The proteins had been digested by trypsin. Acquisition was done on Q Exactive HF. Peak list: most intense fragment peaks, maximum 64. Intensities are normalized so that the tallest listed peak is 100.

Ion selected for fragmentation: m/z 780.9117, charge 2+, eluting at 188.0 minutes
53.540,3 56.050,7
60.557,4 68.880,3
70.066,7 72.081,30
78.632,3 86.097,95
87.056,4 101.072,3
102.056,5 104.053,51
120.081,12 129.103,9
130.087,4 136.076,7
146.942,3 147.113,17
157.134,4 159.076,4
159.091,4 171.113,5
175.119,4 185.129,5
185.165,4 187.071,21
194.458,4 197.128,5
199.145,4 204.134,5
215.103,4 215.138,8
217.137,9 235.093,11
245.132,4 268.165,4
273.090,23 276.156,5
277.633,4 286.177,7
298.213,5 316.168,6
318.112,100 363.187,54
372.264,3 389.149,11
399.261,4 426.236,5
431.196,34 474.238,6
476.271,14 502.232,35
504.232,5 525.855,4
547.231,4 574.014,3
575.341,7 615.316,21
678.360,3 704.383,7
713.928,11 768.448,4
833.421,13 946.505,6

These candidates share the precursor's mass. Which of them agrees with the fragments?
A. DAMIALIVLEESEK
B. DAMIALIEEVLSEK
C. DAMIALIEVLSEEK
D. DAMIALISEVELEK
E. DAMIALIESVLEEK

Option B, DAMIALIEEVLSEK. b and y ion matches: 10 for A, 13 for B, 10 for C, 9 for D and 10 for E.

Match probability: 99%
Assigned peaks: y1 (147.113) | y2 (276.156) | y3 (363.187) | y4 (476.271) | y5 (575.341) | y6 (704.383) | y7 (833.421) | y8 (946.505) | b2 (187.071) | b3 (318.112) | b4 (431.196) | b5 (502.232) | b6 (615.316) | y1-18 (129.103) | y1-17 (130.087) | a2 (159.076) | a5 (474.238) | int IA-28 (157.134) | int IA (185.129) | int MI-28 (217.137) | int MI (245.132) | int IAL (298.213) | int AMI (316.168) | imm V (72.081) | imm L/I (86.097) | imm E (102.056) | imm M (104.053)